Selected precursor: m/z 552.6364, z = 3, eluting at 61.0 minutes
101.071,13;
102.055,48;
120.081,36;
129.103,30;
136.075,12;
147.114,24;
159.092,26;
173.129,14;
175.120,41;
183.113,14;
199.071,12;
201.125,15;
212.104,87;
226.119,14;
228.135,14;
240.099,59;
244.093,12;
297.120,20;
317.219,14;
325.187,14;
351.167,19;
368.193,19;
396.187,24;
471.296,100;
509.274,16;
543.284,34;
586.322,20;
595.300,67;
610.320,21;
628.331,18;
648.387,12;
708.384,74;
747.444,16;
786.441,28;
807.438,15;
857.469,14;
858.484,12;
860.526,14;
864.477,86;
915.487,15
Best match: QVALSEIESLDPGAVK [99%]
Modified residues: none; Precursor mass error: +5.8 ppm; Intensity explained: 33%; Cleavages seen: 8 of 15; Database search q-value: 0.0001; Organism: Saccharomyces cerevisiae
Ions assigned: 101.071 (a1), 102.055 (immonium E), 129.103 (y1-H2O), 147.114 (y1), 226.119 (internal PGA), 228.135 (b2), 317.219 (y3), 325.187 (internal PGAV), 471.296 (y5), 586.322 (y6), 610.320 (b6-H2O), 628.331 (b6), 786.441 (y8), 915.487 (y9)

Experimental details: Sample species: Saccharomyces cerevisiae. Percoll-gradient purified mitochondria from YPGlyA-grown cells, guanidine lysis, acetone precipitation, tryptic digestion; Evosep One with Orbitrap Exploris 480, DDA positive mode; searches include phosphoadenosine (HKSTY) and phosphorylation variable modifications. The sample: material: mitochondria; genotype: fmp40 deletion; method: Orbitrap Exploris 480, DDA positive mode. Protease for the digest: trypsin. MS/MS fragmentation: HCD.